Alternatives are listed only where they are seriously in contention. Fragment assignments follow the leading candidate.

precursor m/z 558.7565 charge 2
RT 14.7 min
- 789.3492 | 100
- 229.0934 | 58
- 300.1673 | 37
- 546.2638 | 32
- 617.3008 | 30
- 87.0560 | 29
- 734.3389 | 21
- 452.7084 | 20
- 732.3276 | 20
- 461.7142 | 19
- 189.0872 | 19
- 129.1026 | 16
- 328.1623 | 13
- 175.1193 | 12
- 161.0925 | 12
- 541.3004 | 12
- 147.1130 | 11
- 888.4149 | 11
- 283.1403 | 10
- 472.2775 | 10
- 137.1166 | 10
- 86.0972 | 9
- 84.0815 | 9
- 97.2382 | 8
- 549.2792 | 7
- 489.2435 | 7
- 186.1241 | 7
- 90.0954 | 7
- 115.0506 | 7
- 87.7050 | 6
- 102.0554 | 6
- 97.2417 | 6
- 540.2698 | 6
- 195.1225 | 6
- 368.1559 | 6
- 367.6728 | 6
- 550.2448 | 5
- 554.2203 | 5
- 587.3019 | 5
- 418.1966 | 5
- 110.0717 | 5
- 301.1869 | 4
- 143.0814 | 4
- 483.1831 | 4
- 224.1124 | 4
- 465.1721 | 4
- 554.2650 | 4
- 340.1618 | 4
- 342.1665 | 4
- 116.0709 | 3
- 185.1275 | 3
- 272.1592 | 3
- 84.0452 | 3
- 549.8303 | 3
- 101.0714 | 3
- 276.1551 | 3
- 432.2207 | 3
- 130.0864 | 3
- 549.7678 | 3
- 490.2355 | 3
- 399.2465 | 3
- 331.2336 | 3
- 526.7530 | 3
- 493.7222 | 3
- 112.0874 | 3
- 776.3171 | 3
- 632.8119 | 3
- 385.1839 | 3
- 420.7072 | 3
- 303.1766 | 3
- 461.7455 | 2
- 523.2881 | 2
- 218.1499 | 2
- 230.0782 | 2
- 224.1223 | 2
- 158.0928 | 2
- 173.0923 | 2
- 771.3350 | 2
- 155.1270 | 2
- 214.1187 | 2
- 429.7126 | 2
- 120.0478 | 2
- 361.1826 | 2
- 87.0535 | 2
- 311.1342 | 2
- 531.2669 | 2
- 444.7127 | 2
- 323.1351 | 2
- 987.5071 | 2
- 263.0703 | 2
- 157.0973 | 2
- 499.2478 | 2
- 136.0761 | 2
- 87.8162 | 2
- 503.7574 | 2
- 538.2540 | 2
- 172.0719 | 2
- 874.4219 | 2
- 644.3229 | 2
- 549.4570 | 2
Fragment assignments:
m/z 175.12: y1 +R
m/z 361.18: y3 +AD
m/z 432.22: y4 +A
m/z 489.24: y5 +G
m/z 546.26: y6 +G
m/z 617.30: y7 +A
m/z 732.33: y8 +D
m/z 789.35: y9 +G
m/z 888.41: y10 +V
m/z 444.71: y10^2+
m/z 115.05: b2 +GG
m/z 229.09: b3 +N
m/z 328.16: b4 +V
m/z 385.18: b5 +G
m/z 158.09: y1-17
m/z 771.34: y9-18
m/z 311.13: b4-17
m/z 368.16: b5-17
m/z 483.18: b6-17
m/z 554.22: b7-17
m/z 87.06: a2
m/z 300.17: a4
m/z 550.24: precursor-17^2+
m/z 129.10: int. VG-28
m/z 143.08: int. AA
m/z 157.10: int. VG
m/z 172.07: int. GN
m/z 186.12: int. NV-28
m/z 214.12: int. NV
m/z 112.09: imm. R-17
What it could be:
1. GGNVGDAGGAADR	0.99
Elemental formula: C42H69N17O19; Theoretical neutral mass: 1115.4956 Da; Share of listed intensity explained: 54%; Backbone bonds with an ion: 10 of 12; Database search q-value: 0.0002; Measured neutral mass: 1115.498 Da; Order taken from the database: A11-D12

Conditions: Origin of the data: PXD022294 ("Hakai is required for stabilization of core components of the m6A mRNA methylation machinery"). The sample was sourced from Drosophila melanogaster. Recorded for this sample: strain: S2R+; material: cells; silac mix: Hakai knockdown (heavy) vs lacZ control knockdown (light), forward. Protein digestion was performed with trypsin. For these measurements the instrument was Q Exactive Plus and fragmentation was done by HCD.